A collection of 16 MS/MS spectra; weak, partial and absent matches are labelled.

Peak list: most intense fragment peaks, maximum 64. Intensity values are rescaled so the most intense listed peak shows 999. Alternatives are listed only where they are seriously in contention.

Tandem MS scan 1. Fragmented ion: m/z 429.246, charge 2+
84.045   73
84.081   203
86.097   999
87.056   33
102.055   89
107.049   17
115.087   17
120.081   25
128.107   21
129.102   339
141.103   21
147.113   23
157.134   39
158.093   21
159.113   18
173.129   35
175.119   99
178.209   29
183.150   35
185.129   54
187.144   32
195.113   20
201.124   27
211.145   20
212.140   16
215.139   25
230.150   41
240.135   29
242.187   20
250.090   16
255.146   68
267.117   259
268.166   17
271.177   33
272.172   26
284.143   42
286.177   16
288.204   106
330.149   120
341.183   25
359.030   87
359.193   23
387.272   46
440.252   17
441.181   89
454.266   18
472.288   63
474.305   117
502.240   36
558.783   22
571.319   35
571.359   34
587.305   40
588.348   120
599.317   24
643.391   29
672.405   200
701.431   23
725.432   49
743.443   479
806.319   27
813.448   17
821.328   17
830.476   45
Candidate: [Acetyl]-E[Glu->pyro-Glu]INSVLR selected as M+3 (prob. 0.99)
Annotated peaks: 175.119 y1 +R, 288.204 y2 +L, 387.272 y3 +V, 474.305 y4 +S, 588.348 y5 +N, 701.431 y6 +I, 158.093 y1-NH3, 271.177 y2-NH3, 571.319 y5-NH3, 86.097 L/I immonium, 87.056 N immonium

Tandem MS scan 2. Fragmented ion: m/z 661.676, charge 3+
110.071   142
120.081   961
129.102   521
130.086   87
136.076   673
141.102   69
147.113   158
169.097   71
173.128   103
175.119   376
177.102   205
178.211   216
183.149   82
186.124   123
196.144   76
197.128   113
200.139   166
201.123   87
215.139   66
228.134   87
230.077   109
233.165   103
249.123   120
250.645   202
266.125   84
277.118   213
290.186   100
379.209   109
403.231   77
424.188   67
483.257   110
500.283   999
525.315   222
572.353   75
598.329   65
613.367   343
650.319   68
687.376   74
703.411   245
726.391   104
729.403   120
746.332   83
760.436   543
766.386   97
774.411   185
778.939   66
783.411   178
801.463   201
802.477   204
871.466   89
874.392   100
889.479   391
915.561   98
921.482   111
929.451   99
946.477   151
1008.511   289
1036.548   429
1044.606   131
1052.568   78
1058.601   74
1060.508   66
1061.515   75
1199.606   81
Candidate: unassigned

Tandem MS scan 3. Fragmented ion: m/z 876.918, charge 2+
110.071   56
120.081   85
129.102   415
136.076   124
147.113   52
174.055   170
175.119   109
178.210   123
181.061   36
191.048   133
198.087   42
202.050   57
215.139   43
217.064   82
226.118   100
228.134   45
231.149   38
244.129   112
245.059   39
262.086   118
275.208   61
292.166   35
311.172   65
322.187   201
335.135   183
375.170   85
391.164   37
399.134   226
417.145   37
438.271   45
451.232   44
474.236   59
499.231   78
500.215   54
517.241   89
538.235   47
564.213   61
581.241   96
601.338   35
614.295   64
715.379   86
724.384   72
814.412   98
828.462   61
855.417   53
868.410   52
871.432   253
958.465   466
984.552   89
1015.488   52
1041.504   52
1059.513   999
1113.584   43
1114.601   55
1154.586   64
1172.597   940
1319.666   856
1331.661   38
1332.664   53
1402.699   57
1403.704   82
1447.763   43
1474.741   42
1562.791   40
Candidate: [Acetyl]-M[Oxidation]DKFLTSGSLYEFR selected as M+1 (prob. 0.99)
Annotated peaks: 175.119 y1 +R, 322.187 y2 +F, 451.232 y3 +E, 614.295 y4 +Y, 814.412 y6 +SL, 871.432 y7 +G, 958.465 y8 +S, 1059.513 y9 +T, 1172.597 y10 +L, 1319.666 y11 +F, 1447.763 y12 +K, 724.384 y12(2+), 1562.791 y13 +D, 1041.504 y9-H2O, 1154.586 y10-H2O, 715.379 y12-H2O(2+), 215.139 LT internal, 244.129 DK internal, 120.081 F immonium, 136.076 Y immonium

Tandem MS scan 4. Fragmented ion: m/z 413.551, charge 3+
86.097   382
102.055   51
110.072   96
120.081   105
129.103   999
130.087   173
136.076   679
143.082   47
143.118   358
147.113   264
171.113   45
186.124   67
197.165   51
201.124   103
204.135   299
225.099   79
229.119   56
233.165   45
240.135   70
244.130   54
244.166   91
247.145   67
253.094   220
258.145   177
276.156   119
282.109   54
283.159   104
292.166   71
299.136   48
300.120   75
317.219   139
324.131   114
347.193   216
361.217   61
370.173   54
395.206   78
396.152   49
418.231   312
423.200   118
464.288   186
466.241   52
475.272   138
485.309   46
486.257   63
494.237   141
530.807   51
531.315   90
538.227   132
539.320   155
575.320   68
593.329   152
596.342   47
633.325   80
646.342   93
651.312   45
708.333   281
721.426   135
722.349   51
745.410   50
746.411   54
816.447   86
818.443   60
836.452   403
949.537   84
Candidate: GIDHAVN[Deamidated]LAAEK (prob. 0.99)
Annotated peaks: 147.113 y1 +K, 276.156 y2 +E, 347.193 y3 +A, 418.231 y4 +A, 531.315 y5 +L, 646.342 y6 +N[Deamidated], 745.410 y7 +V, 816.447 y8 +A, 171.113 b2 +GI, 423.200 b4 +DH, 494.237 b5 +A, 708.333 b7 +VN[Deamidated], 129.103 y1-H2O, 130.087 y1-NH3, 143.118 a2, 258.145 a3, 395.206 a4, 466.241 a5, 324.131 DHA internal, 86.097 L/I immonium, 102.055 E immonium, 110.072 H immonium

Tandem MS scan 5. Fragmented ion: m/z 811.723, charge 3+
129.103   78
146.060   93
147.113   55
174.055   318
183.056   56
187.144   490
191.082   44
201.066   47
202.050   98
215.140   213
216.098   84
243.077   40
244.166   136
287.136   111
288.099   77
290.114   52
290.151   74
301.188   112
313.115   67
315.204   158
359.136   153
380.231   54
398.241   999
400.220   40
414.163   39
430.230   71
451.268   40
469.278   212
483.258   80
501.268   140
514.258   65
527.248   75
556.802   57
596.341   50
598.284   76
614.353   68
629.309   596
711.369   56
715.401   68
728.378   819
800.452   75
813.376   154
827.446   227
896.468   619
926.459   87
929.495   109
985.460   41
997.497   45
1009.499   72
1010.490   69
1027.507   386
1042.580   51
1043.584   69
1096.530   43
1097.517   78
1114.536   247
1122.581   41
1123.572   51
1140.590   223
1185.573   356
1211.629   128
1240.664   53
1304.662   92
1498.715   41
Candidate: TLSQAIMSN[Deamidated]EIAWC[Carbamidomethyl]VVC[Carbamidomethyl]APGPK (prob. 0.85)
Annotated peaks: 147.113 y1 +K, 244.166 y2 +P, 301.188 y3 +G, 398.241 y4 +P, 469.278 y5 +A, 629.309 y6 +C[Carbamidomethyl], 728.378 y7 +V, 827.446 y8 +V, 215.140 b2 +TL, 430.230 b4 +SQ, 501.268 b5 +A, 614.353 b6 +I, 129.103 y1-H2O, 380.231 y4-H2O, 483.258 b5-H2O, 596.341 b6-H2O, 187.144 a2, 216.098 SQ internal, 287.136 SQA internal, 400.220 LSQA internal

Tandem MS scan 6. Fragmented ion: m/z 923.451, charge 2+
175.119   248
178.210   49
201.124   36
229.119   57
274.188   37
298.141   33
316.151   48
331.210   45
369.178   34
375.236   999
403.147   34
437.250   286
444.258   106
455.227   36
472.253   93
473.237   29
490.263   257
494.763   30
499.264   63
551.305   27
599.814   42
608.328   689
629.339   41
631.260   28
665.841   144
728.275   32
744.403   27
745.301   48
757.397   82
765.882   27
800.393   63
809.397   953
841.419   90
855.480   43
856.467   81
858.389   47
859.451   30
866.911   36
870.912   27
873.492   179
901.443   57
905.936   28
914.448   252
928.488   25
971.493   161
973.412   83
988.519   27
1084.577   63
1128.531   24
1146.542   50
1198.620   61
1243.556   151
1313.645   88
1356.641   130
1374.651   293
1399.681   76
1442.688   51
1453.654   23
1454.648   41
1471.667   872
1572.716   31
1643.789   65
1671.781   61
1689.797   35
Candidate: LDSAEDNLDVQRN[Deamidated]TVR (prob. 0.99)
Annotated peaks: 175.119 y1 +R, 274.188 y2 +V, 375.236 y3 +T, 490.263 y4 +N[Deamidated], 873.492 y7 +VQR, 988.519 y8 +D, 494.763 y8(2+), 551.305 y9(2+) +L, 608.328 y10(2+) +N, 665.841 y11(2+) +D, 765.882 y13(2+) +AE, 809.397 y14(2+) +S, 866.911 y15(2+) +D, 229.119 b2 +LD, 316.151 b3 +S, 631.260 b6 +AED, 745.301 b7 +N, 858.389 b8 +L, 973.412 b9 +D, 1356.641 b12 +VQR, 1471.667 b13 +N[Deamidated], 1572.716 b14 +T, 1671.781 b15 +V, 472.253 y4-H2O, 473.237 y4-NH3, 629.339 y5-NH3, 757.397 y6-NH3, 855.480 y7-H2O, 856.467 y7-NH3, 971.493 y8-NH3, 1084.577 y9-NH3, 1198.620 y10-NH3, 599.814 y10-NH3(2+), 1313.645 y11-NH3, 1442.688 y12-NH3, 800.393 y14-H2O(2+), 298.141 b3-H2O, 369.178 b4-H2O, 728.275 b7-NH3, 1453.654 b13-H2O, 1454.648 b13-NH3, 201.124 a2, 1643.789 a15, 914.448 p-H2O(2+), 403.147 DSAE internal, 499.264 DVQR internal

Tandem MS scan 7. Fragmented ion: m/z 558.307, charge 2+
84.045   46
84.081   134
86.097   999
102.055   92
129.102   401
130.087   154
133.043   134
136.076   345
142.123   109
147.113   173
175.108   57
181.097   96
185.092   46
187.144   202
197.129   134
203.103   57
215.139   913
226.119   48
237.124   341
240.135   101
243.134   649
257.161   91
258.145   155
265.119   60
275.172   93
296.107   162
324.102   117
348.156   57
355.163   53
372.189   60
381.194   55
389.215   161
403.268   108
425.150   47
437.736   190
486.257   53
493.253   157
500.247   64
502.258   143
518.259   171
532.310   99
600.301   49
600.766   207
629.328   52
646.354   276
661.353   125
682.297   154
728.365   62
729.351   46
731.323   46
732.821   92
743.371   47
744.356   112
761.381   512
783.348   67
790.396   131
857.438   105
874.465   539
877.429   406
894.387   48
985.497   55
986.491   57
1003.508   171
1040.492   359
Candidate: unidentified

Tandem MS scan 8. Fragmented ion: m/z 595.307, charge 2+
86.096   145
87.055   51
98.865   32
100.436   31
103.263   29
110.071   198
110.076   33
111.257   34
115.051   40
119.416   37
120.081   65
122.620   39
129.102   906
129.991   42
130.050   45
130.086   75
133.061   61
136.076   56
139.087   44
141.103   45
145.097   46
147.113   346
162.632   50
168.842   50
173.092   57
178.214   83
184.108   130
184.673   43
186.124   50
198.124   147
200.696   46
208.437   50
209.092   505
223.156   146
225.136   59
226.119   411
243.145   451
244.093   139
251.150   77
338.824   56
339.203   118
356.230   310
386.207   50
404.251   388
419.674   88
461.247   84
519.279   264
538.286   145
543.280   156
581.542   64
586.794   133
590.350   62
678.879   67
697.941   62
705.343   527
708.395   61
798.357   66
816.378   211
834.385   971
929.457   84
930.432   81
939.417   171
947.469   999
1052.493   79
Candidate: no peptide assigned

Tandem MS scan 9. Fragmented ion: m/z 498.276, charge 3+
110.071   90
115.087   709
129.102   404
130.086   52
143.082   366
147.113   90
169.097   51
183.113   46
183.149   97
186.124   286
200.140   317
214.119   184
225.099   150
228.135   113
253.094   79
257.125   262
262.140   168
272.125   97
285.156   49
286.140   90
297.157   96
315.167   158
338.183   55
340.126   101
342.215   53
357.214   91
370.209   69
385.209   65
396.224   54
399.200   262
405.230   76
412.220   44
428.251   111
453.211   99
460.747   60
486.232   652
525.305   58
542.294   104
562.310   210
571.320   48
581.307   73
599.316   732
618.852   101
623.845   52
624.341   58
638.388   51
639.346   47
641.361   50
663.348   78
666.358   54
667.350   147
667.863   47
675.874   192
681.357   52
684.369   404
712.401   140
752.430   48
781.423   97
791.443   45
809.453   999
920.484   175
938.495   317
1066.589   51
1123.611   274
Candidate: [Acetyl]-VNIGKEPIISHDK selected as M+1 (prob. 0.45); or [Acetyl]-VN[Deamidated]IGKEPIISHDK (prob. 0.40)
Annotated peaks, taking the likeliest candidate: 147.113 y1 +K, 262.140 y2 +D, 399.200 y3 +H, 486.232 y4 +S, 599.316 y5 +I, 712.401 y6 +I, 809.453 y7 +P, 405.230 y7(2+), 938.495 y8 +E, 1066.589 y9 +K, 1123.611 y10 +G, 562.310 y10(2+), 618.852 y11(2+) +I, 675.874 y12(2+) +N, 129.102 y1-H2O, 130.086 y1-NH3, 581.307 y5-H2O, 791.443 y7-H2O, 396.224 y7-H2O(2+), 920.484 y8-H2O, 460.747 y8-H2O(2+), 228.135 a2, 186.124 GK internal, 225.099 SH internal, 253.094 HD internal, 285.156 NIG internal, 297.157 GKE-H2O internal, 315.167 GKE internal, 338.183 ISH internal, 340.126 SHD internal, 412.220 GKEP internal, 428.251 IGKE internal, 453.211 ISHD internal, 663.348 PIISHD internal, 110.071 H immonium

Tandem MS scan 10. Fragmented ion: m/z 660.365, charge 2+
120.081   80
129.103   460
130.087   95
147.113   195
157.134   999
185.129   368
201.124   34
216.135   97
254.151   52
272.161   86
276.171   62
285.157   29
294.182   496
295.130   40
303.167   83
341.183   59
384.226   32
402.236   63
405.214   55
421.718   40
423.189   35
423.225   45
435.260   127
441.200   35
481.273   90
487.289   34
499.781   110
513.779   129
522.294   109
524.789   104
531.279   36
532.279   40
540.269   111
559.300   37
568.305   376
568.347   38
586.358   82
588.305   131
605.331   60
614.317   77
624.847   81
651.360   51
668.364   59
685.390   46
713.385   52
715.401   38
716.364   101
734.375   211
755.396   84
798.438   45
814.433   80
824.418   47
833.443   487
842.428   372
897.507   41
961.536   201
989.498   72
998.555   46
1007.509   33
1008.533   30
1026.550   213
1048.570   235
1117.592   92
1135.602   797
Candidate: none found

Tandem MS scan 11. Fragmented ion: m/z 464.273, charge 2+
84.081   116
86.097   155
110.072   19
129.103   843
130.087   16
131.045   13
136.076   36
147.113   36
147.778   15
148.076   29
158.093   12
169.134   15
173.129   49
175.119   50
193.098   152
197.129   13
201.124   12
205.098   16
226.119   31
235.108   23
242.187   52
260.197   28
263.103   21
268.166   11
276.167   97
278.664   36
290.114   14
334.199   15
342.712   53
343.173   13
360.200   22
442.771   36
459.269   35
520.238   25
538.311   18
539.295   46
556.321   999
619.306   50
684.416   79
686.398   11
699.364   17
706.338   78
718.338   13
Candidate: [Acetyl]-SLKPVANR selected as M+1 (prob. 0.90)
Annotated peaks: 175.119 y1 +R, 360.200 y3 +AN, 459.269 y4 +V, 556.321 y5 +P, 278.664 y5(2+), 684.416 y6 +K, 342.712 y6(2+), 158.093 y1-NH3, 343.173 y3-NH3, 539.295 y5-NH3, 334.199 y6-NH3(2+), 169.134 PV-CO internal, 197.129 PV internal, 242.187 LK internal, 268.166 PVA internal, 84.081 K-NH3 immonium, 86.097 L/I immonium

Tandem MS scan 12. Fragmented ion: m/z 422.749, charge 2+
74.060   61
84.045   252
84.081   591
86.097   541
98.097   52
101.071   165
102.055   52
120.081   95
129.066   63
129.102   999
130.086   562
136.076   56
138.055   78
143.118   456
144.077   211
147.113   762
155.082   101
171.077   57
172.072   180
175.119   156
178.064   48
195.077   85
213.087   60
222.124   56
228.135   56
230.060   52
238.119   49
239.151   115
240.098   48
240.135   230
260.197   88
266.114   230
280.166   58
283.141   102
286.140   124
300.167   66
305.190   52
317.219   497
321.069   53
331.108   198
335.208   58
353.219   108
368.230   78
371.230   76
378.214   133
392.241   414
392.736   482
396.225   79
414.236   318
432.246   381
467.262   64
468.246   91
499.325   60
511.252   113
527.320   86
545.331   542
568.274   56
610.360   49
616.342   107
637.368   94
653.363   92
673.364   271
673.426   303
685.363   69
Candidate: [Acetyl]-QKLDGLK selected as M+1 (prob. 0.85)
Annotated peaks: 147.113 y1 +K, 260.197 y2 +L, 317.219 y3 +G, 432.246 y4 +D, 545.331 y5 +L, 673.426 y6 +K, 171.077 b1 +[Acetyl]-Q, 129.102 y1-H2O, 130.086 y1-NH3, 414.236 y4-H2O, 527.320 y5-H2O, 286.140 LDG internal, 84.045 Q-NH3 immonium, 84.081 K-NH3 immonium, 86.097 L/I immonium, 101.071 Q immonium

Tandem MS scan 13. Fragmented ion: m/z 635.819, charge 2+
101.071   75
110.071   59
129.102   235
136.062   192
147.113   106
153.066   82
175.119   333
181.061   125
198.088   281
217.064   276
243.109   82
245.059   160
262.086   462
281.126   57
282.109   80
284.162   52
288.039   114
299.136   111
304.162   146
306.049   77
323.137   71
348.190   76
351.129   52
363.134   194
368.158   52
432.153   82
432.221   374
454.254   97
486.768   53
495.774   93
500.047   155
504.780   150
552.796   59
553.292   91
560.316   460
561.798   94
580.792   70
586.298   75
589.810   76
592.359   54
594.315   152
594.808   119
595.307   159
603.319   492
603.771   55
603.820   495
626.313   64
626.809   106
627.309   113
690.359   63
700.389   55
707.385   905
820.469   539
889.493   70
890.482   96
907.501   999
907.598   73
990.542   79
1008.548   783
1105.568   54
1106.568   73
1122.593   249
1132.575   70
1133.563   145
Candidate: M[Oxidation]NTSLFKQER selected as M+1 (prob. 0.99)
Annotated peaks: 175.119 y1 +R, 304.162 y2 +E, 432.221 y3 +Q, 560.316 y4 +K, 707.385 y5 +F, 820.469 y6 +L, 907.501 y7 +S, 454.254 y7(2+), 1008.548 y8 +T, 504.780 y8(2+), 1122.593 y9 +N, 561.798 y9(2+), 262.086 b2 +M[Oxidation]N, 363.134 b3 +T, 690.359 y5-NH3, 889.493 y7-H2O, 890.482 y7-NH3, 990.542 y8-H2O, 495.774 y8-H2O(2+), 1105.568 y9-NH3, 552.796 y9-H2O(2+), 553.292 y9-NH3(2+), 198.088 b2-CH4SO, 245.059 b2-NH3, 299.136 b3-CH4SO, 432.153 b4-H2O, 603.319 p-CH4SO(2+), 626.313 p-H2O(2+), 626.809 p-NH3(2+), 348.190 SLF internal, 101.071 Q immonium, 603.820 p-CH4SO(2+) 13C, 627.309 p-NH3(2+) 13C, 1106.568 y9-NH3 13C

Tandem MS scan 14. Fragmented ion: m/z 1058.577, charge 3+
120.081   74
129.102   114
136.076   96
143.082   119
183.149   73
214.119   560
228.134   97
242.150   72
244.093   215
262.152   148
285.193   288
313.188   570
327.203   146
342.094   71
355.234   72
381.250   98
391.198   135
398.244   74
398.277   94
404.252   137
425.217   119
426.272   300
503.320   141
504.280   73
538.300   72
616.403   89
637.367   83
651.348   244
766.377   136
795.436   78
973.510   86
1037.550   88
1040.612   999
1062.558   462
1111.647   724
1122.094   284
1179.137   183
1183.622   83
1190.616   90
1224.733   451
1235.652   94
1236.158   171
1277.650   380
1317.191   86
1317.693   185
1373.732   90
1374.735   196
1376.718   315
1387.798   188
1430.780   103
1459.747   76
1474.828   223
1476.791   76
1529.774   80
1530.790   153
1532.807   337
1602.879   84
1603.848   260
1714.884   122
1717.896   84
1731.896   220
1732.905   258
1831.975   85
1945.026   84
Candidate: not identified

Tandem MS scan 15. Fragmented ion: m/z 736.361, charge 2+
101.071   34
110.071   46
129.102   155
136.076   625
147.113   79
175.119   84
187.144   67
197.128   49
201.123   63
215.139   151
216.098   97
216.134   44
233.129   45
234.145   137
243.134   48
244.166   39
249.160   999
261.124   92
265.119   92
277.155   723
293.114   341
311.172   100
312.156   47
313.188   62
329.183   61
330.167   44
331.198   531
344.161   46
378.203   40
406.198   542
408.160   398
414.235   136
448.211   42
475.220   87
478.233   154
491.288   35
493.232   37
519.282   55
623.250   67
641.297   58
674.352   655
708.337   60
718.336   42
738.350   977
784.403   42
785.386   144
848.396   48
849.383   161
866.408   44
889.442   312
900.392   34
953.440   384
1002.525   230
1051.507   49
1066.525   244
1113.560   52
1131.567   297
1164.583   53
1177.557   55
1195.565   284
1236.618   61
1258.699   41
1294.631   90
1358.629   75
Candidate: IYELSQPYM[Oxidation]PSK (prob. 0.99)
Annotated peaks: 147.113 y1 +K, 234.145 y2 +S, 331.198 y3 +P, 478.233 y4 +M[Oxidation], 641.297 y5 +Y, 738.350 y6 +P, 866.408 y7 +Q, 953.440 y8 +S, 1066.525 y9 +L, 1195.565 y10 +E, 1358.629 y11 +Y, 277.155 b2 +IY, 406.198 b3 +E, 519.282 b4 +L, 129.102 y1-H2O, 216.134 y2-H2O, 313.188 y3-H2O, 414.235 y4-CH4SO, 674.352 y6-CH4SO, 848.396 y7-H2O, 849.383 y7-NH3, 889.442 y8-CH4SO, 1002.525 y9-CH4SO, 1131.567 y10-CH4SO, 1177.557 y10-H2O, 1294.631 y11-CH4SO, 249.160 a2, 378.203 a3, 491.288 a4, 201.123 LS internal, 215.139 EL-CO internal, 216.098 SQ internal, 233.129 PY-CO internal, 243.134 EL internal, 261.124 PY internal, 265.119 YE-CO internal, 293.114 YE internal, 311.172 LSQ-H2O internal, 312.156 ELS-H2O internal, 329.183 LSQ internal, 330.167 ELS internal, 408.160 PYM[Oxidation] internal, 493.232 YELS internal, 101.071 Q immonium, 136.076 Y immonium

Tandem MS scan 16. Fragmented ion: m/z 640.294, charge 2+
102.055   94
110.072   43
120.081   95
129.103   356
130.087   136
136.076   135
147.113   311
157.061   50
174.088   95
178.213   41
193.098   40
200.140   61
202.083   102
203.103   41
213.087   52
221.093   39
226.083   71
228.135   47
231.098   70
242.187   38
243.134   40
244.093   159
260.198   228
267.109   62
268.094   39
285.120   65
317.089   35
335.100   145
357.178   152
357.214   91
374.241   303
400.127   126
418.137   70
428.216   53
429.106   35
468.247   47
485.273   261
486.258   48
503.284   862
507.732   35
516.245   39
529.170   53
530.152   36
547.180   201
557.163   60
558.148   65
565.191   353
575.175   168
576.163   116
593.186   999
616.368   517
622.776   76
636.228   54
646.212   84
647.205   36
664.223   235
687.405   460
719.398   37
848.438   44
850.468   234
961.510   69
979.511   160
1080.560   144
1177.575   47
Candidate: [Acetyl]-NSQQNYQ[Deamidated]NLK (prob. 0.60); or [Acetyl]-NSQQN[Deamidated]YQNLK (prob. 0.10); or [Acetyl]-NSQQNYQN[Deamidated]LK (prob. 0.10)
Annotated peaks, taking the likeliest candidate: 147.113 y1 +K, 260.198 y2 +L, 374.241 y3 +N, 503.284 y4 +Q[Deamidated], 157.061 b1 +[Acetyl]-N, 244.093 b2 +S, 129.103 y1-H2O, 130.087 y1-NH3, 242.187 y2-H2O, 357.214 y3-NH3, 485.273 y4-H2O, 486.258 y4-NH3, 226.083 b2-H2O, 357.178 Q[Deamidated]NL internal, 136.076 Y immonium

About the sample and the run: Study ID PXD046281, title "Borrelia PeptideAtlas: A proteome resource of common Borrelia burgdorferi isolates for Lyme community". The sample under study is from Borreliella burgdorferi.